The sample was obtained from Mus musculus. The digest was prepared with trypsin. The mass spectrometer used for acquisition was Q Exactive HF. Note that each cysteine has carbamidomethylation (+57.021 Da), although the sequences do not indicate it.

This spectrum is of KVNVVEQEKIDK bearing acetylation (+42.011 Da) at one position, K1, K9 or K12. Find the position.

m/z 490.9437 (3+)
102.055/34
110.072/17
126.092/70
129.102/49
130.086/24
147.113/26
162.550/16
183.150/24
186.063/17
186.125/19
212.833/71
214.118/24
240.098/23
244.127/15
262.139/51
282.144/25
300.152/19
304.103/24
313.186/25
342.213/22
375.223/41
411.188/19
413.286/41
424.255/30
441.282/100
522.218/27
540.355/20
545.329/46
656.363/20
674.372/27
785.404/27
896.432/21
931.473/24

KVNVVEQEK[+42.0106]IDK, with K9 as the site. Placement on K9 fits y1+ at 147.113, y2+ at 262.139 and y3+ at 375.223; placement on K12 does not. Judged by b4+ at 441.282, y4+ at 545.329 and y5+ at 674.372, the fit is to K9 and not to K1.

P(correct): 99%
Matched peaks: imm. E at 102.055, imm. K(ac)-NH3 at 126.092, y1-H2O+ at 129.102, y1-NH3+ at 130.086, y1+ at 147.113, int. VN-CO at 186.125, int. VN at 214.118, y2-H2O+ at 244.127, y2+ at 262.139, int. EK[+42.0106]-H2O at 282.144, int. EK[+42.0106] at 300.152, int. VNV at 313.186, b3+ at 342.213, y3+ at 375.223, a4+ at 413.286, b4-NH3+ at 424.255, b4+ at 441.282, b5+ at 540.355, y4+ at 545.329, y5-H2O+ at 656.363, y5+ at 674.372, y6-NH3+ at 785.404, y7+ at 931.473